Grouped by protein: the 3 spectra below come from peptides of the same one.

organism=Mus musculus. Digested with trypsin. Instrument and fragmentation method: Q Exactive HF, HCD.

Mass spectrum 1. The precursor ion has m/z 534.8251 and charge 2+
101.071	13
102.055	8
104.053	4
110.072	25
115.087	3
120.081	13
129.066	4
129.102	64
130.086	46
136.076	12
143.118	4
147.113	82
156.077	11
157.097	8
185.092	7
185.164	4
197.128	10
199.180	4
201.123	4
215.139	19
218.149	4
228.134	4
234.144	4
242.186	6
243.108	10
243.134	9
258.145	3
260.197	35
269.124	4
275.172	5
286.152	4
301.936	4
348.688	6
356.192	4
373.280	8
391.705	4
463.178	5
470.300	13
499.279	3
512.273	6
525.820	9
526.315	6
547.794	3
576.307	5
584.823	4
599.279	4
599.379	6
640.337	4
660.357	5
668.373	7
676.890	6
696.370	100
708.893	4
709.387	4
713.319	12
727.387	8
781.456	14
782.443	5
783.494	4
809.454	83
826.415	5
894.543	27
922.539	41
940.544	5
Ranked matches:
1. ERIAPEILK [0.99]
Identified fragments: b6 at 696.37, b7 at 809.45, y1 at 147.11, y1-18 at 129.10, y1-17 at 130.09, b8 at 922.54, y2 at 260.20, a8 at 894.54, internal EI-28 at 215.14, a7 at 781.46, y8^2 at 470.30, internal EI at 243.13, parent-18^2 at 525.82, y3 at 373.28, a1 at 102.06, a6 at 668.37, y2-18 at 242.19, parent-17^2 at 526.32, b6^2 at 348.69, y5 at 599.38, b2 at 286.15, y7 at 783.49, b2-17 at 269.12

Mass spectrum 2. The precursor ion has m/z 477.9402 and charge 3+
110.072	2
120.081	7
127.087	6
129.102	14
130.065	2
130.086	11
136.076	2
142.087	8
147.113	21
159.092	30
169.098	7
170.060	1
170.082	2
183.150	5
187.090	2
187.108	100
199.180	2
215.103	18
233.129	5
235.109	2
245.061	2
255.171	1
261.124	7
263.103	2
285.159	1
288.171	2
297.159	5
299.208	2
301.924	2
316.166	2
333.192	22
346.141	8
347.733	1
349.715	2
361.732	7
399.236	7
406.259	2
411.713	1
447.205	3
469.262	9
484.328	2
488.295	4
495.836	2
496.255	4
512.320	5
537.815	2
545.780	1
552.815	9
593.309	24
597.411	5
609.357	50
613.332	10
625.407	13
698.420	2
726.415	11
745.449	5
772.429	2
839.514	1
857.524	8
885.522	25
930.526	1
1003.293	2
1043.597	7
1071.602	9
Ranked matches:
1. DVLERLLPYWK [0.99]
Identified fragments: a2 at 187.11, y9^2 at 609.36, Imm-W at 159.09, y4 at 593.31, y2 at 333.19, y1 at 147.11, b2 at 215.10, y1-18 at 129.10, y1-17 at 130.09, b6 at 726.42, b5 at 613.33, y8^2 at 552.82, internal PY at 261.12, internal LER at 399.24, internal PY-28 at 233.13, internal LERL at 512.32, y4^2 at 297.16, y3 at 496.26, y7^2 at 488.30, internal PYW at 447.21, Imm-Y at 136.08, a6 at 698.42, y2-17 at 316.17

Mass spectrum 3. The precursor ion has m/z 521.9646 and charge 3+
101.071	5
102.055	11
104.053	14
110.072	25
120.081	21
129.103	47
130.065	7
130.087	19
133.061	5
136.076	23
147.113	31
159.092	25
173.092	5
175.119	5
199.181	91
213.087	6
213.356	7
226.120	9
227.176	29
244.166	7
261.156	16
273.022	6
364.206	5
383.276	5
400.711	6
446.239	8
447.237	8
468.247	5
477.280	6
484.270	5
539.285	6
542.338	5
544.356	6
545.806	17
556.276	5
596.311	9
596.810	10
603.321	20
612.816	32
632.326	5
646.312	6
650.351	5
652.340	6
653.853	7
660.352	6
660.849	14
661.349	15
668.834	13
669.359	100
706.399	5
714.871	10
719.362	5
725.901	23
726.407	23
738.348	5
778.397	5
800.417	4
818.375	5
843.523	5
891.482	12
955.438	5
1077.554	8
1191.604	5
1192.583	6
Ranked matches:
1. LIILRHGEGQWNK [0.99]
Identified fragments: y11^2 at 669.36, a2 at 199.18, y1-18 at 129.10, y10^2 at 612.82, y1 at 147.11, b2 at 227.18, Imm-W at 159.09, Imm-H at 110.07, y12^2 iso1 at 726.41, y12^2 at 725.90, y1-17 at 130.09, y2 at 261.16, y11-17^2 iso1 at 661.35, y11-17^2 at 660.85, Imm-E at 102.06, y3 at 447.24, y11-18^2 at 660.35, internal ILR at 383.28, y12^3 at 484.27, Imm-Q at 101.07, y8 at 955.44, y9^2 at 556.28, y7 at 818.38

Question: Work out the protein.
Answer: Bisphosphoglycerate mutase (Bpgm, P15327).

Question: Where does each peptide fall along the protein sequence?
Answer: LIILRHGEGQWNK (6-18), DVLERLLPYWK (160-170), ERIAPEILK (171-179).

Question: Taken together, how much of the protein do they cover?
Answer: The covered part amounts to 33 of 259 residues (13%).